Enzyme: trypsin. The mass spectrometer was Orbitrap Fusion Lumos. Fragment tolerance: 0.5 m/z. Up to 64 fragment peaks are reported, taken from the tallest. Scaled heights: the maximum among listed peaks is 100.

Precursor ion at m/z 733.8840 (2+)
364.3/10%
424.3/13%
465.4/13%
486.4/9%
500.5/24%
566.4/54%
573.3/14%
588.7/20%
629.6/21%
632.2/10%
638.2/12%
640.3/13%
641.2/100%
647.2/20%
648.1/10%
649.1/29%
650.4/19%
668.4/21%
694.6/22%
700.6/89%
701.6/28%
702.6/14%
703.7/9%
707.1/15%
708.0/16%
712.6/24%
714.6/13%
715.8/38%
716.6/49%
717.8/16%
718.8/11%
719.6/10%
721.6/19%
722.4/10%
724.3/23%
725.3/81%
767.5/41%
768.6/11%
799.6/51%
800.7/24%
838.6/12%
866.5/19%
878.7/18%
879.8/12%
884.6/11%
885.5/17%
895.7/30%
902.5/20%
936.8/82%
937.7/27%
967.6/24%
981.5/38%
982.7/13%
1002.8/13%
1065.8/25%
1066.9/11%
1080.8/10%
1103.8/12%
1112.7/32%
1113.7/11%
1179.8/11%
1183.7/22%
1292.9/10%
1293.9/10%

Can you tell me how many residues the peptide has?
Residue count: 13.

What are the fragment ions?
  500.5 y4
  629.6 y5
  641.2 y11++
  668.4 b6
  700.6 y6
  701.6 y6 iso1
  725.3 precursor-H2O++
  767.5 b7
  768.6 b7 iso1
  799.6 y7
  800.7 y7 iso1
  838.6 b8
  936.8 y8
  937.7 y8 iso1
  967.6 b9
  1065.8 y9
  1066.9 y9 iso1
  1080.8 b10
  1179.8 b11
  1292.9 b12
  1293.9 b12 iso1

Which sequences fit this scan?
GESQEHVAELVLR
P(correct): 0.99